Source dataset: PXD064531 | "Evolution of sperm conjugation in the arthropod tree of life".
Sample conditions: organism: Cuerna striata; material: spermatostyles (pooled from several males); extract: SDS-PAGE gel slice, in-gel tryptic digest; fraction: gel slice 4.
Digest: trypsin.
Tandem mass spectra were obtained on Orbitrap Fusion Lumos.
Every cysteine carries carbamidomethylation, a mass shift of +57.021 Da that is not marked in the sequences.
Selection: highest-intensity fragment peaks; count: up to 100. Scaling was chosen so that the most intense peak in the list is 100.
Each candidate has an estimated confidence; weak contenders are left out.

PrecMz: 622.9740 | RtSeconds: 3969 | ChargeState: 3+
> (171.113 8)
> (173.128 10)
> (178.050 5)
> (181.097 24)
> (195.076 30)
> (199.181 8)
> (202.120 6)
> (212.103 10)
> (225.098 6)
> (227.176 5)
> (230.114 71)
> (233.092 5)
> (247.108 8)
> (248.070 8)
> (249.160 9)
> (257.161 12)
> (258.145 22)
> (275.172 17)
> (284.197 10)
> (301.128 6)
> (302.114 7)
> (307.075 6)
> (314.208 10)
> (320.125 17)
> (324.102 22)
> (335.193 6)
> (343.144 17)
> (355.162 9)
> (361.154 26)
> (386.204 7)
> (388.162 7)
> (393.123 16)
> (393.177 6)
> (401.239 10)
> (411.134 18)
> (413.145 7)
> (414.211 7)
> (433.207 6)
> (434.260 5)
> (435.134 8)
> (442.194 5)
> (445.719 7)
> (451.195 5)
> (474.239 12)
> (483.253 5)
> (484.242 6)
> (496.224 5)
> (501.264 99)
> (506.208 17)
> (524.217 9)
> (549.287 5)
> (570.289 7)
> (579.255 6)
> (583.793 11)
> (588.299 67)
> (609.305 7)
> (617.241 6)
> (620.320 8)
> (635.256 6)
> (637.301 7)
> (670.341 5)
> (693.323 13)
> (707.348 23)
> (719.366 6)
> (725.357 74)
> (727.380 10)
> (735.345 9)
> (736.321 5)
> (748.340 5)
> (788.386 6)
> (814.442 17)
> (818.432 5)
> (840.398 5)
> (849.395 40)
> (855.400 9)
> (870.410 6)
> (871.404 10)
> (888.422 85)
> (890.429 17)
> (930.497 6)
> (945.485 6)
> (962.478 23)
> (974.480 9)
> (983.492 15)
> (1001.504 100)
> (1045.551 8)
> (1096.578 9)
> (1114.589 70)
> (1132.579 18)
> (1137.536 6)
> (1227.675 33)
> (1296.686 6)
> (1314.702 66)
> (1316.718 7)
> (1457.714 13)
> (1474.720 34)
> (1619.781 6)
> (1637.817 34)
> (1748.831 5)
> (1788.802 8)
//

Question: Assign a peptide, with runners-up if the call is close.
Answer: TQYCSLILYHSPEQK - 99%

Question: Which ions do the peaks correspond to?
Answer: 199.18: internal LI-CO; 202.12: a2; 212.10: b2-H2O; 225.10: internal HS; 227.18: internal LI; 230.11: b2; 248.07: internal CS; 257.16: y2-H2O; 258.15: y2-NH3; 275.17: y2; 301.13: internal YH; 314.21: internal SLI; 324.10: internal YC; 343.14: internal CSL-H2O; 355.16: internal PEQ; 361.15: internal CSL; 386.20: y3-H2O; 388.16: internal YHS; 393.12: internal YCS-H2O; 393.18: b3; 411.13: internal YCS; 414.21: internal LYH; 442.19: internal SPEQ; 451.20: internal HSPE; 474.24: internal CSLI; 483.25: y4-H2O; 484.24: y4-NH3; 501.26: y4; 524.22: internal YCSL; 549.29: y9-NH3++; 570.29: y5-H2O; 588.30: y5; 707.35: y6-H2O; 725.36: y6; 870.41: y7-H2O; 888.42: y7; 983.49: y8-H2O; 1001.50: y8; 1096.58: y9-H2O; 1114.59: y9; 1227.68: y10; 1296.69: y11-H2O; 1314.70: y11; 1457.71: y12-NH3; 1619.78: y13-H2O; 1748.83: y14-NH3

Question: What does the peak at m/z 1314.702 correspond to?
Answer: m/z 1314.702 is y11: the last 11 residues (SLILYHSPEQK), charge 1+.